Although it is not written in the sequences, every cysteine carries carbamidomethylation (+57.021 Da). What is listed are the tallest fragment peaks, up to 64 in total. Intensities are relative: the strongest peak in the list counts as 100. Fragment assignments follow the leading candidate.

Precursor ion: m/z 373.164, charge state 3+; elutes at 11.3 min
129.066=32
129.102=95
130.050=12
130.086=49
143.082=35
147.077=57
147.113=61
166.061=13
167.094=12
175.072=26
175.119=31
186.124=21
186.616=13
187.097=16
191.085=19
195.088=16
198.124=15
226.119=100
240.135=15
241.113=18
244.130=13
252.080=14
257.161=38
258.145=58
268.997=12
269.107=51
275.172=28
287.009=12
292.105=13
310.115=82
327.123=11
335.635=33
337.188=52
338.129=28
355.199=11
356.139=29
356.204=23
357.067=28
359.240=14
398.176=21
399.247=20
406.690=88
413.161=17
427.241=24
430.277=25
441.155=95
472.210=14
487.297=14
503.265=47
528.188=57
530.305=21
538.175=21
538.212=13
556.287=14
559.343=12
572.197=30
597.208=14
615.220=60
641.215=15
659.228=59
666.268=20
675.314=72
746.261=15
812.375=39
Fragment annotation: 129.102 [y1-H2O] | 130.086 [y1-NH3] | 147.077 [a2] | 147.113 [y1] | 175.072 [b2] | 186.616 [y3²⁺] | 257.161 [y2-H2O] | 258.145 [y2-NH3] | 275.172 [y2] | 310.115 [HGD internal] | 338.129 [SMH-H2O internal] | 355.199 [y3-NH3] | 356.139 [SMH internal] | 398.176 [y7-NH3²⁺] | 406.690 [y7²⁺] | 413.161 [SMHG internal] | 441.155 [MHGD internal] | 472.210 [y8²⁺] | 503.265 [y4] | 597.208 [b6-H2O] | 615.220 [b6] | 675.314 [y6] | 746.261 [b7] | 812.375 [y7]
Putative peptide: SSMHGDMPQK (confidence 99%)
PTMs: none; Calculated mass: 1116.4692 Da; Explained intensity: 52%; Organism: Homo sapiens; Measured neutral mass: 1116.470 Da; Order not shown by the fragments: G5-D6

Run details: Origin (species): Homo sapiens. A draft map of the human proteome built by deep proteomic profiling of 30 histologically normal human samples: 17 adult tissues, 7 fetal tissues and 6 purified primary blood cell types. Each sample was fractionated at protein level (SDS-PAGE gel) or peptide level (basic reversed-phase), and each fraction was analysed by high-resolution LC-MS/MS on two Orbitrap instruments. Conditions of this sample: clinical group: histologically normal; time: adult; material: monocytes; extract: basic reversed-phase peptide fractionation; method: basic reversed-phase fractionation, LTQ Orbitrap Elite; fraction: 08. Which fragmentation method? HCD.